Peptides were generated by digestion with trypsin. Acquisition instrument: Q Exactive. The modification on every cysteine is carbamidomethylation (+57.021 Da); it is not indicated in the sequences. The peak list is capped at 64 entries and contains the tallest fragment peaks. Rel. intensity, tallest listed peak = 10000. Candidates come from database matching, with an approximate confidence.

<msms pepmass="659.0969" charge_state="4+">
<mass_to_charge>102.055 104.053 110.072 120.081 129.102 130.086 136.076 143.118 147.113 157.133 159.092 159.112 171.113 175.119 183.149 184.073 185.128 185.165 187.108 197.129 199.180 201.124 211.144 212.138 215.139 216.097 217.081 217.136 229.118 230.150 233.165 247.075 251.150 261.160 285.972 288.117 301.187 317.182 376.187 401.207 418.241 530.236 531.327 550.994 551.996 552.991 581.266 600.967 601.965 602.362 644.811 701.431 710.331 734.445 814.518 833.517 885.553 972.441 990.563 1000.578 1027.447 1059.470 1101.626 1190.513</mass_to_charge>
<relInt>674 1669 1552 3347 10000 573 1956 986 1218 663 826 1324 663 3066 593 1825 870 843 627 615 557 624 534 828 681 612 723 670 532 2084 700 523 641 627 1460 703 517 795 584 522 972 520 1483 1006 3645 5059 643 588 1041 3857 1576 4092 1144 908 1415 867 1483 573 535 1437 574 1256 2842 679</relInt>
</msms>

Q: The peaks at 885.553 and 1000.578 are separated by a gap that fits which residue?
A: The spacing of 115.025 matches aspartate (D), whose residue mass is 115.027.

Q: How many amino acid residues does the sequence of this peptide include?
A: It contains 24 residues.

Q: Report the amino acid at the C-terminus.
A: Arginine, R.

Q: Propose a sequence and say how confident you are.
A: TKSPSTHASYLDMITDAIVALKDR, probability 0.99

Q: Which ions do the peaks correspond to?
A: y1 175.119, y3 418.241, y4 531.327, y5 602.362, y6 701.431, y7 814.518, y8 885.553, y9 1000.578, y10 1101.626, b2 230.150, b3 317.182, b3++ 159.092, b12++ 644.811, b13++ 710.331, b2-H2O 212.138, internal TDA 288.117, internal PSTHAS 581.266, immonium M 104.053, immonium H 110.072, immonium Y 136.076